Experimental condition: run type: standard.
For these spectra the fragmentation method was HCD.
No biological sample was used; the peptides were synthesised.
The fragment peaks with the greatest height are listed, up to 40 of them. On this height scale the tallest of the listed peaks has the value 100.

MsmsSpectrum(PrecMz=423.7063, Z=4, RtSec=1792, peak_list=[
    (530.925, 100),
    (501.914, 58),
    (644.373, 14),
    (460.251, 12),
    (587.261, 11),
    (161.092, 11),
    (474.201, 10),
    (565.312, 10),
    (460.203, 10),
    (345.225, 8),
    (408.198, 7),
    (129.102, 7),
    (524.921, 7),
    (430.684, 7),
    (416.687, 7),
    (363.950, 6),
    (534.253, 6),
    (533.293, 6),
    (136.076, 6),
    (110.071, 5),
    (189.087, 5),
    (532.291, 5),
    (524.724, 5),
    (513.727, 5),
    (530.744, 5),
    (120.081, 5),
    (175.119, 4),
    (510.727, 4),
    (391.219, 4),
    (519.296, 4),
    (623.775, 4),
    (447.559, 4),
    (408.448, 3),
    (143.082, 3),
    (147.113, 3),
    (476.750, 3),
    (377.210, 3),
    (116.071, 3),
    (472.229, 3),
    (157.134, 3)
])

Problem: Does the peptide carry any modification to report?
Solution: Yes (carbamidomethylation on C5).

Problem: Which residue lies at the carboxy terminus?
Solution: It is arginine (R).

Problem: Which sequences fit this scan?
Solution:
1. TSYRC(cam)WGHLADAVR [99%]

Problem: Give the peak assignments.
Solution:
imm. H 110.071
imm. Y 136.076
a2 161.092
y1 175.119
b2 189.087
y3 345.225
y7++ 391.219
y11+++ 447.559
y4 460.251
y12+++ 501.914
b8++ 524.724
y13+++ 530.925
y6 644.373

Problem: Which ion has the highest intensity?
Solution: The peak at m/z 530.925 is the ion y13+++, which here means the last 13 residues (SYRCWGHLADAVR), charge 3+.

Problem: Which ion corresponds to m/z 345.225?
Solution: The annotation at m/z 345.225 is y3, which stands for the last 3 residues (AVR), charge 1+.

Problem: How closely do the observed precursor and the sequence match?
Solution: The mass error is -2.2 ppm, as the calculated m/z is 423.7072.

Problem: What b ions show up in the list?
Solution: b2 and b8.